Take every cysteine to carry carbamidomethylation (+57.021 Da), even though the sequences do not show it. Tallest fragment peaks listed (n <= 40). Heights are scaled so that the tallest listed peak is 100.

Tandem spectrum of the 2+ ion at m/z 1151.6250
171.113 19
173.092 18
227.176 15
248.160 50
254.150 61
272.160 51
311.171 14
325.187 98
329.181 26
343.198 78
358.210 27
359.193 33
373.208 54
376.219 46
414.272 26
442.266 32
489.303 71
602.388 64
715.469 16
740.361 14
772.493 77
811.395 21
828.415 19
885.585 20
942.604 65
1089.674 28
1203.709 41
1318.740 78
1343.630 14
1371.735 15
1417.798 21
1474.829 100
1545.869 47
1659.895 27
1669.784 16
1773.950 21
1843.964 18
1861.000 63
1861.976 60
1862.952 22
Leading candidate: GITAVSNNAGVDNFGLGLLLQTK
Reliability: confident
Could also be: nothing close
PTMs: none
Elemental formula: C101H168N28O33
Monoisotopic mass: 2301.2329 Da
Mass error: +1.1 ppm
Backbone bonds with an ion: 20 of 22
Protein: Succinyl-CoA:3-ketoacid-coenzyme A transferase (OXCT1, H0YVK0)
Position in protein: 80-102
Protein's organism: Taeniopygia guttata
Peak annotations: y2 (248.160), y3 (376.219), y4 (489.303), y5 (602.388), y6 (715.469), y7 (772.493), y8 (885.585), y9 (942.604), y10 (1089.674), y11 (1203.709), y12 (1318.740), y13 (1417.798), y14 (1474.829), y15 (1545.869), y16 (1659.895), y17 (1773.950), y18 (1861.000), b2 (171.113), b3 (272.160), b4 (343.198), b5 (442.266), b9 (828.415), y3-H2O (358.210), y3-NH3 (359.193), y18-NH3 (1843.964), b3-H2O (254.150), b4-H2O (325.187), b8-NH3 (740.361), b9-NH3 (811.395), b14-NH3 (1343.630), a5 (414.272), int. TA (173.092), int. LL (227.176)

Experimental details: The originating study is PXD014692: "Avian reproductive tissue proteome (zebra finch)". Species: Taeniopygia guttata. Experimental condition: run type: fraction series; extract: RIPA buffer protein extract, SDS-PAGE in-gel tryptic digest. The digestion used trypsin. The fragmentation method was HCD, and the measurements were made on Q Exactive.